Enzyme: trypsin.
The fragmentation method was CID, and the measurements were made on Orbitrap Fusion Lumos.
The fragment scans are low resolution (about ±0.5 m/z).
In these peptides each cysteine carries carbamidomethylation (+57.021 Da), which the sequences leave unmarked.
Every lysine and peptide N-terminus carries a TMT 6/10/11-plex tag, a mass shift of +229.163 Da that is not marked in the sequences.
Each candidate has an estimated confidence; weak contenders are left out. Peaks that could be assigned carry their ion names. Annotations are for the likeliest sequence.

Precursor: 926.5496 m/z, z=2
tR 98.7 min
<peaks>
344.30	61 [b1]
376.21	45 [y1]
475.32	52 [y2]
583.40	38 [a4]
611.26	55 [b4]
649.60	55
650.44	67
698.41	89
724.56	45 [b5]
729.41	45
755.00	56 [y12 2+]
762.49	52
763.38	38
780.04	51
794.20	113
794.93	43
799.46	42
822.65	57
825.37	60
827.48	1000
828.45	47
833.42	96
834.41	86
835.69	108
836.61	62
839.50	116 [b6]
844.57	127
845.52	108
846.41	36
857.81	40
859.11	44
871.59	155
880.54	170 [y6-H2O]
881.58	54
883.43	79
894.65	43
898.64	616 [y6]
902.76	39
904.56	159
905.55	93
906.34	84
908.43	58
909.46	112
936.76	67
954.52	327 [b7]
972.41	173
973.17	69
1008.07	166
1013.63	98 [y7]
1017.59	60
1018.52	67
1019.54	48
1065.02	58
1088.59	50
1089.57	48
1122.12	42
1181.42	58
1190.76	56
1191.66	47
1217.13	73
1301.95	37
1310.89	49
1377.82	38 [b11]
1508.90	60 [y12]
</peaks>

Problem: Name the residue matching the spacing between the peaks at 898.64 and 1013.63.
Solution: The peaks are 114.99 apart, matching aspartate (D) with residue mass 115.03.

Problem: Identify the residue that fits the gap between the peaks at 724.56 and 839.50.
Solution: It works out to 114.94, which fits aspartate (D) (residue mass 115.03).

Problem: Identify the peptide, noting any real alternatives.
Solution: NPGLLDDPNLVVK
Confidence: 99%

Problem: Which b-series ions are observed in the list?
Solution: b1, b4, b5, b6, b7 and b11.

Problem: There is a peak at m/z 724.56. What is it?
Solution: It is b5 at m/z 724.56: the first 5 residues (NPGLL), charge 1+.

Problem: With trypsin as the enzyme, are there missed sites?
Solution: No.

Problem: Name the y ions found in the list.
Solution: y1, y2, y6, y7 and y12.